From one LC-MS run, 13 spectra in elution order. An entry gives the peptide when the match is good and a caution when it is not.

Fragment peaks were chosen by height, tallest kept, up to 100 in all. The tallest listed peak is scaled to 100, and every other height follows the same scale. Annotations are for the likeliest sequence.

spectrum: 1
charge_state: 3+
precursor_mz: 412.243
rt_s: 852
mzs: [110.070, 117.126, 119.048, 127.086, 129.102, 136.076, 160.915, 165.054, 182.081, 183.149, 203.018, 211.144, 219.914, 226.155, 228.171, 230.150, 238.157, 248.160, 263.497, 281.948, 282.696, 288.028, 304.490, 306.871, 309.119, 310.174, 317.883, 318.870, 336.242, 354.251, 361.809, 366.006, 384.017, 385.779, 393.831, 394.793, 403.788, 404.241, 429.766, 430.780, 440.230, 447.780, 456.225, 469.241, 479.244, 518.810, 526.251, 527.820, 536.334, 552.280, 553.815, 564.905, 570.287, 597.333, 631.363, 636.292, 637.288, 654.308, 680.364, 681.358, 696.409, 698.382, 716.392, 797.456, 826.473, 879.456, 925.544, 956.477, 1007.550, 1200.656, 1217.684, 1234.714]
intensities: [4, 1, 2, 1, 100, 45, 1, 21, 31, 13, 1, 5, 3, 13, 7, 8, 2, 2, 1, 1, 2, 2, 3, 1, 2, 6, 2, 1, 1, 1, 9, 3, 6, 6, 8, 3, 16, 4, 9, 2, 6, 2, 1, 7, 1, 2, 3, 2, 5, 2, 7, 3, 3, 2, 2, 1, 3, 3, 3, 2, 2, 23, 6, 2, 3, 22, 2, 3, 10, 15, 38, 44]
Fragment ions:
| m/z | ion |
|---|---|
| 182.081 | y1 |
| 310.174 | y2 |
| 526.251 | y4 |
| 654.308 | y5 |
| 879.456 | y7 |
| 440.230 | y7 2+ |
| 1007.550 | y8 |
| 553.815 | y9 2+ |
| 228.171 | b2 |
| 925.544 | b8 |
| 636.292 | y5-H2O |
| 637.288 | y5-NH3 |
| 211.144 | b2-NH3 |
| 282.696 | b5-NH3 2+ |
| 404.241 | b7-NH3 2+ |
| 518.810 | b9-NH3 2+ |
| 1234.714 | precursor |
| 354.251 | internal-KPK |
| 469.241 | internal-PKQD |
| 570.287 | internal-PKQDT |
| 698.382 | internal-PKQDTK |
| 136.076 | imm Y |
Sequence: KVKPKQDTKY (99%)
Chemical formula: C56H95N15O16 | Order not shown by the fragments: P4-K5, D7-T8

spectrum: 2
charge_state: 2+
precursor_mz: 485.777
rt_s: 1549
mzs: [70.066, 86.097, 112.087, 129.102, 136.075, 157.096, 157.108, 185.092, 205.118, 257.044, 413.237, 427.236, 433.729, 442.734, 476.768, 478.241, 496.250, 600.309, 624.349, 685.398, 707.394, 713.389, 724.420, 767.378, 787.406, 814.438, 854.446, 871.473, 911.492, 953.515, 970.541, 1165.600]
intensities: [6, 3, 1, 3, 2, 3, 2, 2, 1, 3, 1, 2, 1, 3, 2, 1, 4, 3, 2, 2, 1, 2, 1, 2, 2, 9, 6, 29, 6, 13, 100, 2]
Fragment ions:
| m/z | ion |
|---|---|
| 814.438 | y7 |
| 724.420 | b6 |
| 427.236 | b7 2+ |
| 707.394 | b6-NH3 |
| 476.768 | precursor-H2O 2+ |
| 970.541 | precursor |
| 70.066 | imm P |
| 86.097 | imm L/I |
| 112.087 | imm R-NH3 |
Sequence: RPLSRNEV (90%)
Chemical formula: C40H71N15O13 | Order not shown by the fragments: P2-N6

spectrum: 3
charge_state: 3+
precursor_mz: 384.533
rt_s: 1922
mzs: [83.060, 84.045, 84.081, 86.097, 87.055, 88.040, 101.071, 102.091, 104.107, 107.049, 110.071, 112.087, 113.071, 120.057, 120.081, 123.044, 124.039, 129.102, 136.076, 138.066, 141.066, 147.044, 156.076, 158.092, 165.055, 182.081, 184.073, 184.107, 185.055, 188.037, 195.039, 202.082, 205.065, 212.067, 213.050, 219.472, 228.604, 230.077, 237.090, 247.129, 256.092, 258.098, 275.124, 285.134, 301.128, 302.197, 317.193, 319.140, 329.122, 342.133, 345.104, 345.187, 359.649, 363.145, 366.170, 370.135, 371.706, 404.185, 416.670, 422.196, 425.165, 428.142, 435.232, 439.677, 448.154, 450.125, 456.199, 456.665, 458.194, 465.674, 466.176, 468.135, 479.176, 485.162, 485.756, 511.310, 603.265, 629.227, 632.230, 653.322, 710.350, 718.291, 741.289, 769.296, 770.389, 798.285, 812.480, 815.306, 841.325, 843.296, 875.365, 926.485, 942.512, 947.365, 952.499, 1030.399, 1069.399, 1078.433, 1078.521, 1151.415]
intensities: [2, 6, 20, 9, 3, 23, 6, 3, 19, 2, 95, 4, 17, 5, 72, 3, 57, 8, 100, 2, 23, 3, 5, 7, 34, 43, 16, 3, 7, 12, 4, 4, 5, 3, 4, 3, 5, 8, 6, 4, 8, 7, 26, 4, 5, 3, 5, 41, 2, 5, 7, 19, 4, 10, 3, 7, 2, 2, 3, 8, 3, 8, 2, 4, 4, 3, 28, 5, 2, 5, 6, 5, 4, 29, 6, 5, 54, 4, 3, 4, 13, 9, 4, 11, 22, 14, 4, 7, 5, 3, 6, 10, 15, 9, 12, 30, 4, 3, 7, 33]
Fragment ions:
| m/z | ion |
|---|---|
| 182.081 | y1 |
| 653.322 | y5 |
| 710.350 | y6 |
| 345.187 | b3 |
| 770.389 | b7 |
| 435.232 | b8 2+ |
| 485.756 | b9 2+ |
| 952.499 | b9-H2O |
| 317.193 | a3 |
| 88.040 | imm D |
| 112.087 | imm R-NH3 |
| 136.076 | imm Y |
Sequence: RTSPGDRVTY (99%)
Chemical formula: C48H78N16O17 | Order not shown by the fragments: R1-S3, D6-R7
Likely co-fragmented peptide: GM[Oxidation]DNDFHHY/3 at m/z 384.48, with b2 205.065, y2 319.140, y3 456.199, y4 603.265, y5 718.291, y7 947.365

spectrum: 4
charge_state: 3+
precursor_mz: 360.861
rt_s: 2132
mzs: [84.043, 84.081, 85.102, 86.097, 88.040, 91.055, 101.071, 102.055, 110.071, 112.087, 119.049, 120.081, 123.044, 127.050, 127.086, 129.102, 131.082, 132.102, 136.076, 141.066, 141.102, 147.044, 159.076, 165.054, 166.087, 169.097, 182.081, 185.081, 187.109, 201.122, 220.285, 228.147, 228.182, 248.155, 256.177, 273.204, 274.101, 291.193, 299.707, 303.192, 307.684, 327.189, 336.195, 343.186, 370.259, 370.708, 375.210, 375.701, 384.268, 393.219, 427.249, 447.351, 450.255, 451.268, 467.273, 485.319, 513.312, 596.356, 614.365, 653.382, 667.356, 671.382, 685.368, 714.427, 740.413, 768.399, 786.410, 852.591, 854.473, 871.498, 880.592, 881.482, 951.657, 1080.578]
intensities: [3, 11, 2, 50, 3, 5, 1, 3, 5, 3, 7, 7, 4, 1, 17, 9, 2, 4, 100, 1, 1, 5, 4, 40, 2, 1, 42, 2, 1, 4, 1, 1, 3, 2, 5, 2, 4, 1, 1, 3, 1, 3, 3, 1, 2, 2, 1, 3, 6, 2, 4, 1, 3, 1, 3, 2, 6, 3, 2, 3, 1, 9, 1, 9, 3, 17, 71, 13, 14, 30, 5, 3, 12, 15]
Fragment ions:
| m/z | ion |
|---|---|
| 182.081 | y1 |
| 256.177 | b2 |
| 384.268 | b3 |
| 513.312 | b4 |
| 614.365 | b5 |
| 307.684 | b5 2+ |
| 671.382 | b6 |
| 336.195 | b6 2+ |
| 786.410 | b7 |
| 450.255 | b8 2+ |
| 120.081 | b2-NH3 2+ |
| 248.155 | b4-H2O 2+ |
| 596.356 | b5-H2O |
| 653.382 | b6-H2O |
| 327.189 | b6-H2O 2+ |
| 768.399 | b7-H2O |
| 881.482 | b8-H2O |
| 228.182 | a2 |
| 485.319 | a4 |
| 131.082 | internal-TG-CO |
| 141.066 | internal-TG-H2O |
| 159.076 | internal-TG |
| 274.101 | internal-TGD |
| 84.043 | imm E-H2O |
| 84.081 | imm K-NH3 |
| 86.097 | imm L/I |
| 88.040 | imm D |
| 102.055 | imm E |
| 112.087 | imm R-NH3 |
| 136.076 | imm Y |
Sequence: RVKETGDLY (99%)
Chemical formula: C47H77N13O16 | Order not shown by the fragments: R1-V2

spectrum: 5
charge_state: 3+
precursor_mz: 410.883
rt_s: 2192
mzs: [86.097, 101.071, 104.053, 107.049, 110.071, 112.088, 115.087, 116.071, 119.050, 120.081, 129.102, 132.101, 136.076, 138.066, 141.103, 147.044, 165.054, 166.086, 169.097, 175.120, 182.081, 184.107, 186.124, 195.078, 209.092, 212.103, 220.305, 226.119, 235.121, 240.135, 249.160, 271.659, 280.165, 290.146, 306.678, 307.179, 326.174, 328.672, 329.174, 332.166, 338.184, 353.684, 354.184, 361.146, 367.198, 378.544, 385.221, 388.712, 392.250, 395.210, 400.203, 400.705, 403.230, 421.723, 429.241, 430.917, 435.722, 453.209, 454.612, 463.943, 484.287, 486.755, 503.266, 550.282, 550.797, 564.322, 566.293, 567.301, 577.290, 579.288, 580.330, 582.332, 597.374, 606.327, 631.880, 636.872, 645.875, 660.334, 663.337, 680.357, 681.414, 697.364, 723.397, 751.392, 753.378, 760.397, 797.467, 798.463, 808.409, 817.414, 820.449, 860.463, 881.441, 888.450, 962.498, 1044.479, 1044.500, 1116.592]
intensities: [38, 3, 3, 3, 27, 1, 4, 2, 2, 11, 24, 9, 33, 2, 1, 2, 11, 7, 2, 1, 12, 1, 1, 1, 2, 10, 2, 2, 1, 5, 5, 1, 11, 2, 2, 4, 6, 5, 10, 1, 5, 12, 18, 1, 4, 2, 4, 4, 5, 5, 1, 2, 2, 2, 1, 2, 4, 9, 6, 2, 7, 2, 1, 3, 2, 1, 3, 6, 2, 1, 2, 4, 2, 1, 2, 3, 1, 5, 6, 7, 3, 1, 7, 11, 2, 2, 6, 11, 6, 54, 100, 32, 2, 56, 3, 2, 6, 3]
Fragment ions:
| m/z | ion |
|---|---|
| 132.101 | y1 |
| 235.121 | b2 |
| 606.327 | b5 |
| 663.337 | b6 |
| 332.166 | b6 2+ |
| 760.397 | b7 |
| 817.414 | b8 |
| 888.450 | b9 |
| 550.282 | b11 2+ |
| 326.174 | y3-NH3 |
| 400.203 | b8-H2O 2+ |
| 435.722 | b9-H2O 2+ |
| 212.103 | internal-GPG |
| 226.119 | internal-PGA |
| 86.097 | imm L/I |
| 101.071 | imm Q |
| 110.071 | imm H |
| 112.088 | imm R-NH3 |
Sequence: HPRQSGPGAPNL (95%)
Chemical formula: C52H83N19O16 | Order not shown by the fragments: H1-P2, R3-S5, P10-N11

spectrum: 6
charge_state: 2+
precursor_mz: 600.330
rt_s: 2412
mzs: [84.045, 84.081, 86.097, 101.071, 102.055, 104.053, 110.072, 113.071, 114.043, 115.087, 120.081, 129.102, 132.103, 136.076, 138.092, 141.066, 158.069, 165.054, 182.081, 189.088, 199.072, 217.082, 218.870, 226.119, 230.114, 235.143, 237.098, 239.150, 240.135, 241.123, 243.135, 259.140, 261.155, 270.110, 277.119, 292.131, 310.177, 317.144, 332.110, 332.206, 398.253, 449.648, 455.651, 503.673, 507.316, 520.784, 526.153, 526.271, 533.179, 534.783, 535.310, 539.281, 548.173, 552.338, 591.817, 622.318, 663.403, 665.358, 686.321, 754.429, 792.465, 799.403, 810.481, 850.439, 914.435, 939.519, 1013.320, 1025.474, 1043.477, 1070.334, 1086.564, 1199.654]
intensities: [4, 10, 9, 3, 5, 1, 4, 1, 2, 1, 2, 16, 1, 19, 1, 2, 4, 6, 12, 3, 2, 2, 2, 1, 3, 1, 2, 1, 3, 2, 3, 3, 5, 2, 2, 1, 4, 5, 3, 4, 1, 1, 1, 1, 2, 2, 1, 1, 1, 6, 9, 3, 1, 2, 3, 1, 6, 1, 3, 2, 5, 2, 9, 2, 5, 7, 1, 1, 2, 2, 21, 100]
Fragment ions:
| m/z | ion |
|---|---|
| 132.103 | y1 |
| 665.358 | y5 |
| 398.253 | b3 |
| 535.310 | b4 |
| 663.403 | b5 |
| 332.206 | b5 2+ |
| 810.481 | b6 |
| 939.519 | b7 |
| 534.783 | b8 2+ |
| 243.135 | y2-H2O |
| 792.465 | b6-H2O |
| 526.271 | b8-NH3 2+ |
| 507.316 | a4 |
| 591.817 | precursor-NH3 2+ |
| 1199.654 | precursor |
| 84.045 | imm E-H2O |
| 84.081 | imm K-NH3 |
| 86.097 | imm L/I |
| 101.071 | imm Q |
| 102.055 | imm E |
| 110.072 | imm H |
| 120.081 | imm F |
Sequence: RQIHKFEEL (99%)
Chemical formula: C54H86N16O15 | Order not shown by the fragments: R1-I3

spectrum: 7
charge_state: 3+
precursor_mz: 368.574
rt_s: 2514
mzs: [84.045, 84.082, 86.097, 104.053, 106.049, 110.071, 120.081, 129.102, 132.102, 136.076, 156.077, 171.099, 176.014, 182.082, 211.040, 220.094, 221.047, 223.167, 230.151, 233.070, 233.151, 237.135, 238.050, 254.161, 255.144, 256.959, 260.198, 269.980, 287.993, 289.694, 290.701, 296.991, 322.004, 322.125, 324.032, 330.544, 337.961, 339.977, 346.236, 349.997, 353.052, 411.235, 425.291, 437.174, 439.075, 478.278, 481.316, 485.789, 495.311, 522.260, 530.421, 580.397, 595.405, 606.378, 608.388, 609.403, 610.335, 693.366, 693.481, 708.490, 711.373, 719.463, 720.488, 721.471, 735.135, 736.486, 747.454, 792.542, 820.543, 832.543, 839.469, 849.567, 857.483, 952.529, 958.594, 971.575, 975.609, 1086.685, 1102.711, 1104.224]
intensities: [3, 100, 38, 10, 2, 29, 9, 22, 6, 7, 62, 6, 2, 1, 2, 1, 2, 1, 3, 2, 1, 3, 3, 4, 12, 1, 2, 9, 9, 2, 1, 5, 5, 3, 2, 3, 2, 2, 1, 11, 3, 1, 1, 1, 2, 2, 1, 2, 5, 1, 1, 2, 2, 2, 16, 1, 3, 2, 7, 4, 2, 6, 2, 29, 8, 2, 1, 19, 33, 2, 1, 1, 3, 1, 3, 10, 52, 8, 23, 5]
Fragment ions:
| m/z | ion |
|---|---|
| 156.077 | y1 |
| 255.144 | y2 |
| 481.316 | y4 |
| 975.609 | y8 |
| 736.486 | b6 |
| 849.567 | b7 |
| 425.291 | b7 2+ |
| 237.135 | y2-H2O |
| 958.594 | y8-NH3 |
| 606.378 | b5-NH3 |
| 719.463 | b6-NH3 |
| 832.543 | b7-NH3 |
| 708.490 | a6 |
| 608.388 | internal-PRQLI |
| 721.471 | internal-PRQLII |
| 84.045 | imm Q-NH3 |
| 84.082 | imm K-NH3 |
| 86.097 | imm L/I |
| 110.071 | imm H |
Sequence: KPRQLIIVH (99%)
Chemical formula: C51H90N16O11 | Order not shown by the fragments: P2-L5

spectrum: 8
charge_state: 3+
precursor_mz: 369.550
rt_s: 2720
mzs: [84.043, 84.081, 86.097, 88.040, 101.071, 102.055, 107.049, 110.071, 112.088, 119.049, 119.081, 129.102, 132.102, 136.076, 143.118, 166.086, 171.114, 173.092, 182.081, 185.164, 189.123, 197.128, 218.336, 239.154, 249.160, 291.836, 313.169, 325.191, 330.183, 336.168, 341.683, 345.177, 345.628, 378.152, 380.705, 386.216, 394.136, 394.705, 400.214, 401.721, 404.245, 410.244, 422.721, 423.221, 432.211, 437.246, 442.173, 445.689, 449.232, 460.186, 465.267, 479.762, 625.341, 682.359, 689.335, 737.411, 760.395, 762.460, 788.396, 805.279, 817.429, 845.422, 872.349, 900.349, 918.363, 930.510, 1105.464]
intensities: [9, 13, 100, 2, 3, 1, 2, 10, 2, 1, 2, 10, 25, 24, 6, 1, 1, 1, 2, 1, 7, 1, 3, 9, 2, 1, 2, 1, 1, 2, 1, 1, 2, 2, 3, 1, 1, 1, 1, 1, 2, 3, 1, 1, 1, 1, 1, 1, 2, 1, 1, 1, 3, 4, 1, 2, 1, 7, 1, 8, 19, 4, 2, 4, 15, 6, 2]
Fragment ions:
| m/z | ion |
|---|---|
| 132.102 | y1 |
| 189.123 | y2 |
| 386.216 | b3 |
| 171.114 | y2-H2O |
| 330.183 | b5-H2O 2+ |
| 479.762 | b8-NH3 2+ |
| 84.043 | imm Q-NH3 |
| 84.081 | imm K-NH3 |
| 86.097 | imm L/I |
| 101.071 | imm Q |
| 112.088 | imm R-NH3 |
| 136.076 | imm Y |
Sequence: TQRKYIQGL (65%)

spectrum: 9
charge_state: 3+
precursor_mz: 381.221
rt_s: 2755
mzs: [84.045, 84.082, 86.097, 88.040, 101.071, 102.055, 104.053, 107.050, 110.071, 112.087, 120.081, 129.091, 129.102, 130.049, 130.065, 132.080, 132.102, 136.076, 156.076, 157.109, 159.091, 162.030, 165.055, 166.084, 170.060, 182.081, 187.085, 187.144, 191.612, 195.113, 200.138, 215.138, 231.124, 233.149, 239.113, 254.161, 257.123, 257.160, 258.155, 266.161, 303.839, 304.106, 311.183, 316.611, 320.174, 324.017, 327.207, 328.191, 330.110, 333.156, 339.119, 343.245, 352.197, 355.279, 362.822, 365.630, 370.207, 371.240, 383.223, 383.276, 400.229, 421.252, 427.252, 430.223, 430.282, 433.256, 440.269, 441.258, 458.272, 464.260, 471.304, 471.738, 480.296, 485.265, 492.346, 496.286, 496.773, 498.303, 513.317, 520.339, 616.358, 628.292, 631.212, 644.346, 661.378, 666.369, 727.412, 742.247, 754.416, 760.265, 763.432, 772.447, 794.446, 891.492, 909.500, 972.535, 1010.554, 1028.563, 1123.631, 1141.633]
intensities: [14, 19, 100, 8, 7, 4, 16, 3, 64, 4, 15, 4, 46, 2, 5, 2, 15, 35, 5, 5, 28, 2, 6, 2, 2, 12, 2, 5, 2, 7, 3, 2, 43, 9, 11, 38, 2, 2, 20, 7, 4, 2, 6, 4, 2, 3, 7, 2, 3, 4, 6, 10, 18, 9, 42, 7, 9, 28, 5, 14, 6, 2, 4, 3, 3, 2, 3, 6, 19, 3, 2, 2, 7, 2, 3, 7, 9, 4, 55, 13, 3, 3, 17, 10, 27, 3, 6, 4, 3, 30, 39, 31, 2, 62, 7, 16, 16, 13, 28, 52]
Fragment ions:
| m/z | ion |
|---|---|
| 132.102 | y1 |
| 233.149 | y2 |
| 370.207 | y3 |
| 498.303 | y4 |
| 258.155 | b2 |
| 371.240 | b3 |
| 458.272 | b4 |
| 644.346 | b5 |
| 772.447 | b6 |
| 909.500 | b7 |
| 1010.554 | b8 |
| 215.138 | y2-H2O |
| 352.197 | y3-H2O |
| 480.296 | y4-H2O |
| 666.369 | y5-H2O |
| 891.492 | b7-H2O |
| 496.773 | b8-H2O 2+ |
| 343.245 | a3 |
| 616.358 | a5 |
| 84.082 | imm K-NH3 |
| 86.097 | imm L/I |
| 110.071 | imm H |
| 112.087 | imm R-NH3 |
| 159.091 | imm W |
Sequence: RTLSWKHTL (99%)
Chemical formula: C52H84N16O13 | Order not shown by the fragments: R1-T2

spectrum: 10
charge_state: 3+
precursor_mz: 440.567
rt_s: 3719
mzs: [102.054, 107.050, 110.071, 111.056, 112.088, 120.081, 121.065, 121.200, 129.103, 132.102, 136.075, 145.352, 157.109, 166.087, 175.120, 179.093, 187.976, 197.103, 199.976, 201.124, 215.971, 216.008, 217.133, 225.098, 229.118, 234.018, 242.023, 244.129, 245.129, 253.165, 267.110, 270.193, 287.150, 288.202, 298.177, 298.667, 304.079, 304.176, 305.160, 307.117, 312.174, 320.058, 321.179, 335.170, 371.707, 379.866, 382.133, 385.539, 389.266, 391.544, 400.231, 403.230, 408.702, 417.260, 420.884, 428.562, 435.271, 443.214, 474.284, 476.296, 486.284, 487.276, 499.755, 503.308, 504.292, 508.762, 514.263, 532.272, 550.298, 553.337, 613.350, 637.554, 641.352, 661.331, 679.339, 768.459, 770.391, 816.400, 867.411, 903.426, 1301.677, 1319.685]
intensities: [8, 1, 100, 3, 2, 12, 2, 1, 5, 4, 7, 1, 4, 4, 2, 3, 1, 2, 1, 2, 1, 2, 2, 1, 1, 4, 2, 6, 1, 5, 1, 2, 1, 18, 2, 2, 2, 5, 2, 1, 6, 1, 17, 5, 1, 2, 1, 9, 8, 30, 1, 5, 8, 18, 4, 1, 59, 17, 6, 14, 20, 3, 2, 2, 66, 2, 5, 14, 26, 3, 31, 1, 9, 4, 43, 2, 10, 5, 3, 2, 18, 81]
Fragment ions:
| m/z | ion |
|---|---|
| 166.087 | y1 |
| 435.271 | y3 |
| 550.298 | y4 |
| 679.339 | y5 |
| 816.400 | y6 |
| 408.702 | y6 2+ |
| 903.426 | y7 |
| 508.762 | y8 2+ |
| 304.176 | b2 |
| 417.260 | b3 |
| 504.292 | b4 |
| 641.352 | b5 |
| 321.179 | b5 2+ |
| 770.391 | b6 |
| 443.214 | b7 2+ |
| 499.755 | b8 2+ |
| 305.160 | y2-NH3 |
| 661.331 | y5-H2O |
| 287.150 | b2-NH3 |
| 400.231 | b3-NH3 |
| 486.284 | b4-H2O |
| 312.174 | b5-H2O 2+ |
| 867.411 | b7-H2O |
| 389.266 | a3 |
| 476.296 | a4 |
| 1319.685 | precursor |
| 197.103 | internal-SH-CO |
| 201.124 | internal-LS |
| 225.098 | internal-SH |
| 229.118 | internal-DL |
| 267.110 | internal-HE |
| 270.193 | internal-LR |
| 382.133 | internal-HED |
| 514.263 | internal-EDLR |
| 102.054 | imm E |
| 110.071 | imm H |
| 112.088 | imm R-NH3 |
| 120.081 | imm F |
Sequence: RFLSHEDLRF (99%)
Chemical formula: C60H90N18O16 | Order not shown by the fragments: R1-F2

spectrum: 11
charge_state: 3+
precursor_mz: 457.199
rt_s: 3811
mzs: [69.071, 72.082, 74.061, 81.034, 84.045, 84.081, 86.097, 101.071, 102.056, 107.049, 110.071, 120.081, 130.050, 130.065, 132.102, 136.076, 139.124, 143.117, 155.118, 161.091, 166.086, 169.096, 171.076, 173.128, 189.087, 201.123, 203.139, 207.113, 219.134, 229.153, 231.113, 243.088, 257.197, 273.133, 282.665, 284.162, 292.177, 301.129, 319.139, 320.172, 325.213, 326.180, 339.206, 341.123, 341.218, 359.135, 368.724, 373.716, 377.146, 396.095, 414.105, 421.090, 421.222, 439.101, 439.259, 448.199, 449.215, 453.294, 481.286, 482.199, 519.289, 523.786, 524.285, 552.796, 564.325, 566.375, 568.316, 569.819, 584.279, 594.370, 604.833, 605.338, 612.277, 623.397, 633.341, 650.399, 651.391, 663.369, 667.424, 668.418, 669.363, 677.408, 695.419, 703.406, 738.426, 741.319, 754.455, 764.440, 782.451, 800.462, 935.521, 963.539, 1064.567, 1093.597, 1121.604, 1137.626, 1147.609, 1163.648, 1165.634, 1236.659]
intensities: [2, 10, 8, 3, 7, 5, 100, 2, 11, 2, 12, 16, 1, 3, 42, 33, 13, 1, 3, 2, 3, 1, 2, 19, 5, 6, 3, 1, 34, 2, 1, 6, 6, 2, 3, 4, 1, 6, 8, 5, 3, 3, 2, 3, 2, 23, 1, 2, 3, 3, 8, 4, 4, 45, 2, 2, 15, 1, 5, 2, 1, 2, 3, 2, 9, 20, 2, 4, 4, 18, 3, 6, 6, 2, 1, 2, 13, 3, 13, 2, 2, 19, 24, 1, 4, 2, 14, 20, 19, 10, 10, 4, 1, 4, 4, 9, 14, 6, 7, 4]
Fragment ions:
| m/z | ion |
|---|---|
| 319.139 | y2 |
| 482.199 | y3 |
| 320.172 | b2 |
| 449.215 | b3 |
| 612.277 | b4 |
| 741.319 | b5 |
| 301.129 | y2-H2O |
| 292.177 | a2 |
| 421.222 | a3 |
| 584.279 | a4 |
| 84.045 | imm E-H2O |
| 102.056 | imm E |
| 110.071 | imm H |
| 120.081 | imm F |
| 136.076 | imm Y |
Sequence: RYEYEFYHY (90%)
Chemical formula: C67H80N14O18 | Order not shown by the fragments: R1-Y2, H8-Y9

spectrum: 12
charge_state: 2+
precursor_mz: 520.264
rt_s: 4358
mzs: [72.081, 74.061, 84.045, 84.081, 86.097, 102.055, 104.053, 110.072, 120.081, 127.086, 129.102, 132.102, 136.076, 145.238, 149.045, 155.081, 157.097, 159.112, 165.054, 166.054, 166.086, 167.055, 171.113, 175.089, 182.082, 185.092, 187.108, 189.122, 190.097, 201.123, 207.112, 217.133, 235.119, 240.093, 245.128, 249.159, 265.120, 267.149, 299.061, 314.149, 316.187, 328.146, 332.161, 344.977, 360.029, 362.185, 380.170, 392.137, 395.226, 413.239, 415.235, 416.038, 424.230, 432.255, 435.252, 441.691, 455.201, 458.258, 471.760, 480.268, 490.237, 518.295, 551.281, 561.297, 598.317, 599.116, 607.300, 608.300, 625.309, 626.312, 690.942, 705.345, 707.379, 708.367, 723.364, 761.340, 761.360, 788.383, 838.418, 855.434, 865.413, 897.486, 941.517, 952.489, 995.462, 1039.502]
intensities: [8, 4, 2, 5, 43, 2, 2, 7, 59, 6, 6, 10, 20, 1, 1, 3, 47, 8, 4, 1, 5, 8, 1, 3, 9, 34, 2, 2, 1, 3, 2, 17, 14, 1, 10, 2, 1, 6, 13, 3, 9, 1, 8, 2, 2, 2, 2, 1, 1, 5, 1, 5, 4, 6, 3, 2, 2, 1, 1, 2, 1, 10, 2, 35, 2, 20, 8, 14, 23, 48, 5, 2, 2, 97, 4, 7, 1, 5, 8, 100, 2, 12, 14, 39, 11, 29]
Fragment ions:
| m/z | ion |
|---|---|
| 132.102 | y1 |
| 189.122 | y2 |
| 432.255 | y4 |
| 561.297 | y5 |
| 708.367 | y6 |
| 855.434 | y7 |
| 952.489 | y8 |
| 185.092 | b2 |
| 332.161 | b3 |
| 171.113 | y2-H2O |
| 415.235 | y4-NH3 |
| 838.418 | y7-NH3 |
| 314.149 | b3-H2O |
| 157.097 | a2 |
| 217.133 | internal-PF-CO |
| 245.128 | internal-PF |
| 84.045 | imm E-H2O |
| 86.097 | imm L/I |
| 102.055 | imm E |
| 120.081 | imm F |
Sequence: SPFFERSGL (99%)
Chemical formula: C48H70N12O14 | Order not shown by the fragments: R6-S7
Likely co-fragmented peptide: HPYGLGPPSL/2 at m/z 519.28, with b2 235.119, y3 316.187, y4 413.239, b4 455.201, b6 625.309

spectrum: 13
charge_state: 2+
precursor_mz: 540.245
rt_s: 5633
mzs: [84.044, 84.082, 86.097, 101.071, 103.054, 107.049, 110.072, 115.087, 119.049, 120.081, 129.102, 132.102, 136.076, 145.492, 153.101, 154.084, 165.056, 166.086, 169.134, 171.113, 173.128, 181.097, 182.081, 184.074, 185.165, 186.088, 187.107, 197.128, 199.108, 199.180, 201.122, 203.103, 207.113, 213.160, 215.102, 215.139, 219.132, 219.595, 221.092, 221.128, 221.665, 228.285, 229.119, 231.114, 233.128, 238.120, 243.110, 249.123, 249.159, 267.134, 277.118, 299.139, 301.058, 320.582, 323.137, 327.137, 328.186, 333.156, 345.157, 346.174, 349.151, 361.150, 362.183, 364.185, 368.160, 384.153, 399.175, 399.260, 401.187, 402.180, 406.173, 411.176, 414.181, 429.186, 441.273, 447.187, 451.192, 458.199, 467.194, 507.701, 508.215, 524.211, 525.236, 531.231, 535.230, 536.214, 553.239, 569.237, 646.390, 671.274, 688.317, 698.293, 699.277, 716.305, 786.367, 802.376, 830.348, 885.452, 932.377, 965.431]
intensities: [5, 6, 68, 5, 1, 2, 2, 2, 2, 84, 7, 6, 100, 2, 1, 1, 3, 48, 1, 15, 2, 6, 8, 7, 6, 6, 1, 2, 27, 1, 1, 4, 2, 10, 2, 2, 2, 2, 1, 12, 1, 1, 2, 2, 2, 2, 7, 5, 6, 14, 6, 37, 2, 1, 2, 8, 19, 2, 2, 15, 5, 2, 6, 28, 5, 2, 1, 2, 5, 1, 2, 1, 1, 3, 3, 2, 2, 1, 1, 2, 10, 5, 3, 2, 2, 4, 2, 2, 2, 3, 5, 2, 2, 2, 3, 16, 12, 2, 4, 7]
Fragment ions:
| m/z | ion |
|---|---|
| 166.086 | y1 |
| 267.134 | y2 |
| 364.185 | y3 |
| 327.137 | b2 |
| 384.153 | b3 |
| 569.237 | b5 |
| 716.305 | b6 |
| 249.123 | y2-H2O |
| 346.174 | y3-H2O |
| 698.293 | b6-H2O |
| 699.277 | b6-NH3 |
| 299.139 | a2 |
| 531.231 | precursor-H2O 2+ |
| 171.113 | internal-PT-CO |
| 181.097 | internal-PT-H2O |
| 186.088 | internal-GQ |
| 199.108 | internal-PT |
| 221.092 | internal-YG |
| 243.110 | internal-GQG |
| 333.156 | internal-QGF |
| 349.151 | internal-YGQ |
| 406.173 | internal-YGQG |
| 84.044 | imm Q-NH3 |
| 101.071 | imm Q |
| 120.081 | imm F |
| 136.076 | imm Y |
Sequence: YYGQGFPTF (99%)
Chemical formula: C54H66N10O14 | Order not shown by the fragments: Q4-G5

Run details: Species: Homo sapiens. Recorded for this sample: extract: MHC class I immunoprecipitated peptides. A protease was not used on the sample before the peptides were measured. Instrument: orbitrap.